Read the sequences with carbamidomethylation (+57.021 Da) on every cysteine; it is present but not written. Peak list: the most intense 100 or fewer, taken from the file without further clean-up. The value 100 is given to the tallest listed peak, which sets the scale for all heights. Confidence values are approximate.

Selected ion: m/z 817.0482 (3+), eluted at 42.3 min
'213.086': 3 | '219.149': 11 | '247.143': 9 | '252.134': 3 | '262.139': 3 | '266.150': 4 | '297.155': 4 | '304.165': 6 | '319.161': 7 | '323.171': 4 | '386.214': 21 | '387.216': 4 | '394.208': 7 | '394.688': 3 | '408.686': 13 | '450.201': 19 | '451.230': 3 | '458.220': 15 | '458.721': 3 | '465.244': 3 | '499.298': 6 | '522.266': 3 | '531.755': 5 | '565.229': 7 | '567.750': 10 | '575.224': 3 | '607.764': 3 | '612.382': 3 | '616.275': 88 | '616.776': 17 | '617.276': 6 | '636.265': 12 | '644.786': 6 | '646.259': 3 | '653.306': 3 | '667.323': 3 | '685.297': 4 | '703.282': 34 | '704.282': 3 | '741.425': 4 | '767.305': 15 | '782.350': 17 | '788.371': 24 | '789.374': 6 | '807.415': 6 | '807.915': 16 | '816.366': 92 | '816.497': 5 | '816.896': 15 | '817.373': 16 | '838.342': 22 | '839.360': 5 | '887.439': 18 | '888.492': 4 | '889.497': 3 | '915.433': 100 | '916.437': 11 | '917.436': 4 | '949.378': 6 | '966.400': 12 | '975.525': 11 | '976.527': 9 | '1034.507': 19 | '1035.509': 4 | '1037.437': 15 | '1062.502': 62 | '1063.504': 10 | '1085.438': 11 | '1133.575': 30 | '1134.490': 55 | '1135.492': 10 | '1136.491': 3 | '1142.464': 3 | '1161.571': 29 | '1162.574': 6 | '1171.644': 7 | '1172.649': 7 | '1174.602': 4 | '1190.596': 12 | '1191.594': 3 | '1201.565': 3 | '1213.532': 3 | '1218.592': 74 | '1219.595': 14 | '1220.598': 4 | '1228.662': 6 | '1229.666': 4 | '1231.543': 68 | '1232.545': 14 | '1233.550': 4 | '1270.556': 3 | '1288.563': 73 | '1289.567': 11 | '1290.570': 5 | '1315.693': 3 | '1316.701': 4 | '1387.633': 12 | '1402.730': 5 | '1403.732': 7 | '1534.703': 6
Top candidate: RCEEAGIVFVGPPAQAMADMGDK (confidence 0.99)
Precursor error: -0.3 ppm | Intensity explained: 75% | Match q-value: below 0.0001 | Protein: Acetyl-CoA hydrolase (CTHT_0015140, G0S1X1) | Location: 784-806 | Organism: Chaetomium thermophilum | Measured neutral mass: 2448.123 Da | Order not shown by the fragments: R1-E4, D22-K23
Annotated peaks:
262.14: y2 +DK
319.16: y3 +G
450.20: y4 +M
565.23: y5 +D
636.27: y6 +A
767.31: y7 +M
838.34: y8 +A
966.40: y9 +Q
1037.44: y10 +A
1134.49: y11 +P
567.75: y11²⁺
1231.54: y12 +P
616.28: y12²⁺
1288.56: y13 +G
644.79: y13²⁺
1387.63: y14 +V
1534.70: y15 +F
575.22: b4
646.26: b5 +A
703.28: b6 +G
408.69: b7²⁺ +I
915.43: b8 +V
458.22: b8²⁺
1062.50: b9 +F
531.76: b9²⁺
1161.57: b10 +V
1218.59: b11 +G
949.38: y9-NH3
1213.53: y12-H2O
607.76: y12-NH3²⁺
1270.56: y13-H2O
1201.57: b11-NH3
887.44: a8
1034.51: a9
1133.58: a10
1190.60: a11
219.15: internal VF-CO
247.14: internal VF
252.13: internal GPP
266.15: internal PPA
297.16: internal PAQ
304.17: internal FVG
323.17: internal GPPA
394.21: internal PPAQ
465.24: internal PPAQA
458.72: b8²⁺+i
616.78: y12²⁺+i
617.28: y12²⁺+2i
704.28: b6+i
916.44: b8+i
917.44: b8+2i
1035.51: a9+i
1063.50: b9+i
1135.49: y11+i
1136.49: y11+2i
1162.57: b10+i
1191.59: a11+i
1219.60: b11+i
1220.60: b11+2i
1232.55: y12+i
1233.55: y12+2i
1289.57: y13+i
1290.57: y13+2i

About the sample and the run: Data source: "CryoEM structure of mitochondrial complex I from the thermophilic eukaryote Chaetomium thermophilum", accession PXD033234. Species: Thermochaetoides thermophila. Recorded for this sample: material: purified mitochondrial complex I. The digesting enzyme was trypsin. Precursors were fragmented using HCD; instrument: Orbitrap Fusion Lumos.